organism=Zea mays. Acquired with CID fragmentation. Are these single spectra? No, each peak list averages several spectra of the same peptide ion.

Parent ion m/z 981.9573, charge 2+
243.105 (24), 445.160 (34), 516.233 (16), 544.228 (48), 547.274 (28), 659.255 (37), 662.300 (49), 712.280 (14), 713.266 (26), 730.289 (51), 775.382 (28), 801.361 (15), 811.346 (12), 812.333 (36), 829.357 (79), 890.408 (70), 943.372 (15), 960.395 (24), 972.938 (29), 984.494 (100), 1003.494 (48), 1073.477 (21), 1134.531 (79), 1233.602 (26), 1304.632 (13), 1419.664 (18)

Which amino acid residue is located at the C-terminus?
Residue: lysine (K).

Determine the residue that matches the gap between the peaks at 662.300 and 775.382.
A gap of 113.082 fits leucine or isoleucine (L/I), residue mass 113.084.

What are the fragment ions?
243.105 b2 | 445.160 b4 | 516.233 a5 | 544.228 b5 | 547.274 y5 | 659.255 b6 | 662.300 y6 | 712.280 b7-H2O | 713.266 b7-NH3 | 730.289 b7 | 775.382 y7 | 801.361 a8 | 811.346 b8-H2O | 812.333 b8-NH3 | 829.357 b8 | 890.408 y8 | 943.372 b9-NH3 | 960.395 b9 | 972.938 p-H2O²⁺ | 1003.494 y9 | 1073.477 b10 | 1134.531 y10 | 1233.602 y11 | 1304.632 y12 | 1419.664 y13

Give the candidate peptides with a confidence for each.
#1 NQSDVDAVMLDIDGTQNK (prob. 98%)